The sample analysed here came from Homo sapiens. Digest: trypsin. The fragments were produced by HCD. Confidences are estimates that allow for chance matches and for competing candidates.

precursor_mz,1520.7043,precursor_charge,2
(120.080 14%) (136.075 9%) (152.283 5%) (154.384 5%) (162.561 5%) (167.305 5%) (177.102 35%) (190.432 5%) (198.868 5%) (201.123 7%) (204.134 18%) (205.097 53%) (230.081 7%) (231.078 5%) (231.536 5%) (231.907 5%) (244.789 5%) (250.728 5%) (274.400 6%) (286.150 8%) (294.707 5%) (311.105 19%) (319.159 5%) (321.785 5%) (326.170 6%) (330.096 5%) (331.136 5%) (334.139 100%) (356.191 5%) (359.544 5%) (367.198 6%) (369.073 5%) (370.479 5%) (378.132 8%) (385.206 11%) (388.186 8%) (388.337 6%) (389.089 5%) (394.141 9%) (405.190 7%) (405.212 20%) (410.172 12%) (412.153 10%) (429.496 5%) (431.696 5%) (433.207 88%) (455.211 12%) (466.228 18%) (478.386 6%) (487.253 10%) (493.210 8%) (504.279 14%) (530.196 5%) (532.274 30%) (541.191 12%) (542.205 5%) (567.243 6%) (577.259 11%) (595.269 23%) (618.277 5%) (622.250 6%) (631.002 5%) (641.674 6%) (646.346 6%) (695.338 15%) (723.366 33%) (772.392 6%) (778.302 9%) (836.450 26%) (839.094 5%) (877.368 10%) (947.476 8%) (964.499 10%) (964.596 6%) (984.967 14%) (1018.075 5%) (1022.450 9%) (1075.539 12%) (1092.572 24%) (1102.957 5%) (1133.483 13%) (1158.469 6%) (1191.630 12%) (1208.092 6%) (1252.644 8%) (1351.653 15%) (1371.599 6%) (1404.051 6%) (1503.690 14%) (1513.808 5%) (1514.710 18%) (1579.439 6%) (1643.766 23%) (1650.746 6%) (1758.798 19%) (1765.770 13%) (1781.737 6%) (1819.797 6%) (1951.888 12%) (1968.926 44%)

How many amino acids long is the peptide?
Residues: 25.

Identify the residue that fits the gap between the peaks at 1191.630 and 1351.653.
The spacing of 160.023 matches cysteine (C) with carbamidomethylation, whose residue mass is 160.031.

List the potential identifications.
#1 GFEVVYM(+15.99)TEPIDEYC(+57.02)VQQLKEFDGK (prob. 99%)

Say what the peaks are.
immonium F at 120.080; immonium Y at 136.075; a2 at 177.102; y2 at 204.134; b2 at 205.097; int(YM(+15.99)) at 311.105; y3 at 319.159; int(PID) at 326.170; b3 at 334.139; int(VQQ) at 356.191; int(M(+15.99)TE) at 378.132; int(YM(+15.99)T-H2O) at 394.141; a4 at 405.212; int(VYM(+15.99)) at 410.172; int(YM(+15.99)T) at 412.153; b4 at 433.207; int(EPID) at 455.211; y4 at 466.228; a5 at 504.279; b5 at 532.274; int(YM(+15.99)TE) at 541.191; y5-H2O at 577.259; y5 at 595.269; int(PIDEY) at 618.277; b6 at 695.338; y6 at 723.366; int(PIDEYC(+57.02)) at 778.302; y7 at 836.450; y8-NH3 at 947.476; y8 at 964.499; y16(2+) at 984.967; y9-NH3 at 1075.539; y9 at 1092.572; y10 at 1191.630; y11 at 1351.653; y12 at 1514.710; y13 at 1643.766; y14 at 1758.798; y16-NH3 at 1951.888; y16 at 1968.926

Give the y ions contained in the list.
y2, y3, y4, y5, y6, y7, y8, y9, y10, y11, y12, y13, y14 and y16.

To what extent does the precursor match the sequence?
The theoretical m/z is 1520.7014, which gives an error of +1.9 ppm.

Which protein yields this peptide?
Heat shock protein HSP 90-beta (HSP90AB1, P08238), residues 507 to 531; number of other genes with the same peptide: 1.